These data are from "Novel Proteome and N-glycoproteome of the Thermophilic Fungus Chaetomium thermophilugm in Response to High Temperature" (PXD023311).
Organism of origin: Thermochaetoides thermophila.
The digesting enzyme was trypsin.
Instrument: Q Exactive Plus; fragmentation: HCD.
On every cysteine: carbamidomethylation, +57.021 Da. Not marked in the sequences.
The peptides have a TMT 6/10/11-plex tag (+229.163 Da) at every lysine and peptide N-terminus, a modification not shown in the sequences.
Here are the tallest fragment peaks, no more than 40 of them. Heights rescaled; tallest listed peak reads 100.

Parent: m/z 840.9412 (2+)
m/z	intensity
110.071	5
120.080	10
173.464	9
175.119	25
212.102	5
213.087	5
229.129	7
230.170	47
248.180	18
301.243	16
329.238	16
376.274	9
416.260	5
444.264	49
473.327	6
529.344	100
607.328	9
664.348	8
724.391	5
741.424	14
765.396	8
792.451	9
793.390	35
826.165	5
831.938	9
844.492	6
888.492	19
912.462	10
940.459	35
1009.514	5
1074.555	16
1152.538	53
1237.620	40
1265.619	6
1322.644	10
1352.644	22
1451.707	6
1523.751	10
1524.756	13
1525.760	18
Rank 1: VDYGEFPDLGLAR
Conf.: 99%
Elemental formula: C74[13C]4H118N17[15N]O23
Bonds covered: 10 of 12
Protein: Dynamin-like GTPase MGM1, mitochondrial (MGM1, G0SGC7)
Protein's organism: Chaetomium thermophilum
Neutral mass: 1679.868 Da
Order not fixed by the main ion series: P7-D8, L11-A12
Ion assignments:
120.080 → immonium F
175.119 → y1
213.087 → PD internal
229.129 → y2-NH3
230.170 → cleaved tag
301.243 → a1
329.238 → b1
416.260 → y4
444.264 → b2
529.344 → y5
607.328 → b3
664.348 → b4
724.391 → y7-NH3
741.424 → y7
765.396 → a5
793.390 → b5
831.938 → parent-H2O++
888.492 → y8
912.462 → a6
940.459 → b6
1074.555 → y10
1152.538 → b8
1237.620 → y11
1265.619 → b9
1322.644 → b10
1352.644 → y12